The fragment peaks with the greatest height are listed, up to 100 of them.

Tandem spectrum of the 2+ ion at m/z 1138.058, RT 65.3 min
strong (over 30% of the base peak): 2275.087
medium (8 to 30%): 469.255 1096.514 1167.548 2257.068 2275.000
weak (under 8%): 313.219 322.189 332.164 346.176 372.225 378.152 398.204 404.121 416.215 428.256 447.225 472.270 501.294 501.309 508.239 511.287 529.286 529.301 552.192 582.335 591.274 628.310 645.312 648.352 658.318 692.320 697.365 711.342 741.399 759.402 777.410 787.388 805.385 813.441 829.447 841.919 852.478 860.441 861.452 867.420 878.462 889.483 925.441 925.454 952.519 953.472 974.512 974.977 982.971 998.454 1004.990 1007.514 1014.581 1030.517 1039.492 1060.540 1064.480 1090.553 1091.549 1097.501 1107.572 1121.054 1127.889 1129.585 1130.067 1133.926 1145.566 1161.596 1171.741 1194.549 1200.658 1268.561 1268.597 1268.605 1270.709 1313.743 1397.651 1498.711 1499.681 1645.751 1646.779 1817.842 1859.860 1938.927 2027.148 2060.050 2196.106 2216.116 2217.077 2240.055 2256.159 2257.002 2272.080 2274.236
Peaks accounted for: 322.189 = y2 | 469.255 = y3 | 582.335 = y4 | 697.365 = y5 | 925.454 = y7 | 1039.492 = y8 | 1096.514 = y9 | 1167.548 = y10 | 1268.605 = y11 | 1397.651 = y12 | 1498.711 = y13 | 1645.751 = y14 | 1859.860 = y16 | 1030.517 = y18++ | 416.215 = b4 | 529.301 = b5 | 777.410 = b7 | 878.462 = b8 | 1007.514 = b9 | 398.204 = b4-H2O | 511.287 = b5-H2O | 759.402 = b7-H2O | 860.441 = b8-H2O | 861.452 = b8-NH3 | 1090.553 = b10-H2O | 1161.596 = b11-H2O | 2275.087 = prec | 1091.549 = b10-H2O isotope
Interpretation: TNSIITFTETAGNNNDIFFR
Probability correct: 99%
Formula: C100H151N27O34
Theoretical neutral mass: 2274.0917 Da
Intensity explained: 48%
From protein: Peptidase M12A domain-containing protein (D1632_10425, A0A3M7LB54)
Residues: 138-157
Protein's organism: Chryseobacterium nematophagum
Measured neutral mass: 2274.101 Da
Order not shown by the fragments: T1-N2, S3-I4, F19-R20

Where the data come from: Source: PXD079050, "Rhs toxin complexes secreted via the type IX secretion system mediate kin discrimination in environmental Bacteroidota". Taxonomy: Chryseobacterium nematophagum. The sample: material: culture supernatant (secreted proteins); genotype: wild type; time: overnight culture; extract: TCA precipitation. The proteins had been digested by trypsin. Data were collected on timsTOF HT.